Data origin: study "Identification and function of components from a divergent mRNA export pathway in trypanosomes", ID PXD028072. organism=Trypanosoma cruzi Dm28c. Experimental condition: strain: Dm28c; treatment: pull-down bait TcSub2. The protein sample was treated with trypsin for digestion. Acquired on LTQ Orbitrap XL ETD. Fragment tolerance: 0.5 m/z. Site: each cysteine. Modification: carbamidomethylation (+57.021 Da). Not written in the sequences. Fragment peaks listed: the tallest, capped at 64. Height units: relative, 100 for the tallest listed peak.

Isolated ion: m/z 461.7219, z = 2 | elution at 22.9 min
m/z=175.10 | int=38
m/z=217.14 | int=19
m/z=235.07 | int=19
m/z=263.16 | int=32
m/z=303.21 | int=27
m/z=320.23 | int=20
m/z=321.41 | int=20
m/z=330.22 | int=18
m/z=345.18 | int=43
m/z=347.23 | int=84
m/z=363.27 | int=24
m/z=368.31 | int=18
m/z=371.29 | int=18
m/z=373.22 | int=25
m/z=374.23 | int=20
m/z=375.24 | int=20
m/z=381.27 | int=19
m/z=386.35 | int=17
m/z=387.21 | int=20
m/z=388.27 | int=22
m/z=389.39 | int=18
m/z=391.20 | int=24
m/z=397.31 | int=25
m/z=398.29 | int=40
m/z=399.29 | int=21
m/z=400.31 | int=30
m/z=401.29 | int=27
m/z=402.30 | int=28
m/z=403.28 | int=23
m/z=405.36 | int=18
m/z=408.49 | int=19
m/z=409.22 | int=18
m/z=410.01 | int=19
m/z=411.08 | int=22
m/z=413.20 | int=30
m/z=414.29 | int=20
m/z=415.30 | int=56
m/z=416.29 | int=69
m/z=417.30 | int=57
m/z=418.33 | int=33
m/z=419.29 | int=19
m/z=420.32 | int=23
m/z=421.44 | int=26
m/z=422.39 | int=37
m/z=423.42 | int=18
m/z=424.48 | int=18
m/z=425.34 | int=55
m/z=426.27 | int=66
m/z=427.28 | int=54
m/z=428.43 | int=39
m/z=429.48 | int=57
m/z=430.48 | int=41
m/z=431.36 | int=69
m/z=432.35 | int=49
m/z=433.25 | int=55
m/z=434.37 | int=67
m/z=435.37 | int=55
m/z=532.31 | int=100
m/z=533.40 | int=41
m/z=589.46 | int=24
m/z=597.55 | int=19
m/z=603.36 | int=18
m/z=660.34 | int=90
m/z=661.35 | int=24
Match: FDGATQQR (near certain)
Monoisotopic mass: 921.4304 Da
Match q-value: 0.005
Protein match: C2 domain-containing protein (TCDM_11424, V5B4V3)
Taxon: Trypanosoma cruzi
Order taken from the database: none
Fragment matches:
m/z=175.10 | int=38 | ion=y1
m/z=217.14 | int=19 | ion=unassigned
m/z=235.07 | int=19 | ion=a2
m/z=263.16 | int=32 | ion=b2
m/z=303.21 | int=27 | ion=y2
m/z=320.23 | int=20 | ion=b3
m/z=321.41 | int=20 | ion=unassigned
m/z=330.22 | int=18 | ion=unassigned
m/z=345.18 | int=43 | ion=unassigned
m/z=347.23 | int=84 | ion=unassigned
m/z=363.27 | int=24 | ion=unassigned
m/z=368.31 | int=18 | ion=unassigned
m/z=371.29 | int=18 | ion=unassigned
m/z=373.22 | int=25 | ion=b4-H2O
m/z=374.23 | int=20 | ion=unassigned
m/z=375.24 | int=20 | ion=unassigned
m/z=381.27 | int=19 | ion=unassigned
m/z=386.35 | int=17 | ion=unassigned
m/z=387.21 | int=20 | ion=unassigned
m/z=388.27 | int=22 | ion=y7 2+
m/z=389.39 | int=18 | ion=unassigned
m/z=391.20 | int=24 | ion=b4
m/z=397.31 | int=25 | ion=unassigned
m/z=398.29 | int=40 | ion=unassigned
m/z=399.29 | int=21 | ion=unassigned
m/z=400.31 | int=30 | ion=unassigned
m/z=401.29 | int=27 | ion=unassigned
m/z=402.30 | int=28 | ion=unassigned
m/z=403.28 | int=23 | ion=unassigned
m/z=405.36 | int=18 | ion=unassigned
m/z=408.49 | int=19 | ion=unassigned
m/z=409.22 | int=18 | ion=unassigned
m/z=410.01 | int=19 | ion=unassigned
m/z=411.08 | int=22 | ion=unassigned
m/z=413.20 | int=30 | ion=y3-H2O
m/z=414.29 | int=20 | ion=unassigned
m/z=415.30 | int=56 | ion=unassigned
m/z=416.29 | int=69 | ion=unassigned
m/z=417.30 | int=57 | ion=unassigned
m/z=418.33 | int=33 | ion=unassigned
m/z=419.29 | int=19 | ion=unassigned
m/z=420.32 | int=23 | ion=unassigned
m/z=421.44 | int=26 | ion=unassigned
m/z=422.39 | int=37 | ion=unassigned
m/z=423.42 | int=18 | ion=unassigned
m/z=424.48 | int=18 | ion=unassigned
m/z=425.34 | int=55 | ion=unassigned
m/z=426.27 | int=66 | ion=unassigned
m/z=427.28 | int=54 | ion=unassigned
m/z=428.43 | int=39 | ion=unassigned
m/z=429.48 | int=57 | ion=unassigned
m/z=430.48 | int=41 | ion=unassigned
m/z=431.36 | int=69 | ion=y3
m/z=432.35 | int=49 | ion=unassigned
m/z=433.25 | int=55 | ion=unassigned
m/z=434.37 | int=67 | ion=unassigned
m/z=435.37 | int=55 | ion=unassigned
m/z=532.31 | int=100 | ion=y4
m/z=533.40 | int=41 | ion=y4 isotope
m/z=589.46 | int=24 | ion=unassigned
m/z=597.55 | int=19 | ion=unassigned
m/z=603.36 | int=18 | ion=y5
m/z=660.34 | int=90 | ion=y6
m/z=661.35 | int=24 | ion=y6 isotope